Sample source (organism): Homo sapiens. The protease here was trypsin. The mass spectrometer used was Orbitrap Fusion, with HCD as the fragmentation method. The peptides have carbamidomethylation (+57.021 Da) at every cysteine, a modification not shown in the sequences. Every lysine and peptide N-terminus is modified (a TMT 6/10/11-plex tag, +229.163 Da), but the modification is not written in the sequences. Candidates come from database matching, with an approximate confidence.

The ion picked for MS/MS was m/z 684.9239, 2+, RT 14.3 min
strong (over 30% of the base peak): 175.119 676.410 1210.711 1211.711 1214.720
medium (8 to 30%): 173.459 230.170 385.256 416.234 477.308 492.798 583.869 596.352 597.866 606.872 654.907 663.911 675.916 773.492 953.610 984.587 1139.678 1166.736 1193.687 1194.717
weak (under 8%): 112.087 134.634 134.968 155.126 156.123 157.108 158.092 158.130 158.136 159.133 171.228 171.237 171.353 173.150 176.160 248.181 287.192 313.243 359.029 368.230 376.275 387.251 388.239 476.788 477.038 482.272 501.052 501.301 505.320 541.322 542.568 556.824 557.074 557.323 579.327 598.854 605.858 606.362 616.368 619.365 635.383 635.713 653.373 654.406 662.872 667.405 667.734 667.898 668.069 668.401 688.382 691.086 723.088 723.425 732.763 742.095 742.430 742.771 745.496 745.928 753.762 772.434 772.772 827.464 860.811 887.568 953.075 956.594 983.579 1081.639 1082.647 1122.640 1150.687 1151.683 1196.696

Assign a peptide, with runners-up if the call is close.
1. GEKPNPLR [99%]

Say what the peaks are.
112.087 -> imm. R-NH3, 157.108 -> y1-H2O, 158.092 -> y1-NH3, 175.119 -> y1, 230.170 -> whole tag, 287.192 -> b1, 368.230 -> y3-NH3, 385.256 -> y3, 388.239 -> a2, 416.234 -> b2, 477.308 -> y6^2, 482.272 -> y4-NH3, 492.798 -> b5^2, 541.322 -> b6^2, 579.327 -> y5-NH3, 596.352 -> y5, 597.866 -> b7^2, 675.916 -> precursor-H2O^2, 676.410 -> precursor-NH3^2, 745.496 -> a3, 773.492 -> b3, 953.610 -> y6, 956.594 -> a5, 984.587 -> b5, 1081.639 -> b6, 1082.647 -> y7, 1166.736 -> a7, 1194.717 -> b7

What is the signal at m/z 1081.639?
That's b6 at m/z 1081.639, in other words the first 6 residues (GEKPNP), charge 1+.